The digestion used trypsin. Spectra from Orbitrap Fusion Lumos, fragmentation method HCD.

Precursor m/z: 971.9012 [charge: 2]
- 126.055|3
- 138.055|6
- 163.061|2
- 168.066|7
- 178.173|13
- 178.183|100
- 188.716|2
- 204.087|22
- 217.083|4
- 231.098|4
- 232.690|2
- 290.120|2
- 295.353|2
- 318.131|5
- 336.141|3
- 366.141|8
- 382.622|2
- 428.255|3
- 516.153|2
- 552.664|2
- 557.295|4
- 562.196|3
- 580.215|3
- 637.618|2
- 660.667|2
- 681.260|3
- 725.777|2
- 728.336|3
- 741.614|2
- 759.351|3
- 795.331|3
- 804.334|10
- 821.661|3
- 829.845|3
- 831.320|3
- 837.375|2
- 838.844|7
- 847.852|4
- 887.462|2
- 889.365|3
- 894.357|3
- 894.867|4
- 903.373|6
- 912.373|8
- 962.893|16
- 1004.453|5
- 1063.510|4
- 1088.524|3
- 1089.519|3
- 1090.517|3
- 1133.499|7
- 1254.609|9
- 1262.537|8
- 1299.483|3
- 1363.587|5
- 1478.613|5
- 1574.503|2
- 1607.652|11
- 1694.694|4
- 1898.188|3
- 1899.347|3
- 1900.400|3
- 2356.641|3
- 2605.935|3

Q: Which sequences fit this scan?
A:
1) KLDAESDGSTEETDESET	near certain

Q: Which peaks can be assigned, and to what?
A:
ion	m/z
y2-H2O	231.098
y3-H2O	318.131
y3	336.141
b4	428.255
b5	557.295
y5-H2O	562.196
y5	580.215
y6	681.260
b7	759.351
b15-H2O++	795.331
b15++	804.334
b16-H2O++	838.844
b16++	847.852
b17-H2O++	903.373
b17++	912.373
prec-H2O++	962.893
b10	1004.453
b11	1133.499
b12	1262.537
y12	1299.483
b13	1363.587
b14	1478.613
b15	1607.652
b16	1694.694

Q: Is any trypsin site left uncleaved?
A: 1, located after K1.

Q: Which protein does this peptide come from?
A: Centriolar satellite-associated tubulin polyglutamylase complex regulator 1 (Cstpp1, Q8BHR8, Mus musculus), residues 314 to 331.

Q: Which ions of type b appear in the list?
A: b4, b5, b7, b10, b11, b12, b13, b14, b15, b16 and b17.